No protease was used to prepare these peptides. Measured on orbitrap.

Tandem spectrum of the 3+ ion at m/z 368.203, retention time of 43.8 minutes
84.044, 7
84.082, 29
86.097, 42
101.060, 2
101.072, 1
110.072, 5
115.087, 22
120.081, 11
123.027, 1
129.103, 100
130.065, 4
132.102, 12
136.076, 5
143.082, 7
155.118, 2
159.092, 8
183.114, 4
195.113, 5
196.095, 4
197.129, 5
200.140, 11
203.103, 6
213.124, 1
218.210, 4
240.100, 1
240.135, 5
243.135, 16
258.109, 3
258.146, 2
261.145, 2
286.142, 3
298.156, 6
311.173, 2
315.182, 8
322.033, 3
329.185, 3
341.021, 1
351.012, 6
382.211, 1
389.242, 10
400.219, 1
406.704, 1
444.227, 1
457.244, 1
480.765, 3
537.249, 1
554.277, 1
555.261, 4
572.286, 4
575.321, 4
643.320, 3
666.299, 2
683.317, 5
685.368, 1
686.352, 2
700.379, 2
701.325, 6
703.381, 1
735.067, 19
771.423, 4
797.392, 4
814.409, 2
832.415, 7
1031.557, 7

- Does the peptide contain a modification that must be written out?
  Nope.

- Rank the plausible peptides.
  AAKEQWKEL, secure, 99%

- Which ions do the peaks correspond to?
    84.044 E-H2O immonium
  84.082 K-NH3 immonium
  86.097 L/I immonium
  101.072 Q immonium
  115.087 a2
  132.102 y1
  143.082 b2
  159.092 W immonium
  243.135 y2-H2O
  261.145 y2
  311.173 internal AKE-H2O
  329.185 internal AKE
  382.211 b4-H2O
  389.242 y3
  400.219 b4
  444.227 internal WKE
  457.244 internal AKEQ
  480.765 y7²⁺
  572.286 internal KEQW
  575.321 y4
  685.368 y5-H2O
  686.352 y5-NH3
  703.381 y5
  814.409 y6-H2O
  832.415 y6
  1031.557 y8

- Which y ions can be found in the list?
  y1, y2, y3, y4, y5, y6, y7 and y8.

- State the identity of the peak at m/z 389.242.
  Peak at m/z 389.242, assigned y3: the last 3 residues (KEL), charge 1+.

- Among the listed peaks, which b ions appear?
  b2 and b4.

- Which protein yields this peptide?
  Outer kinetochore KNL1 complex subunit ZWINT (ZWINT, O95229), residues 91 to 99.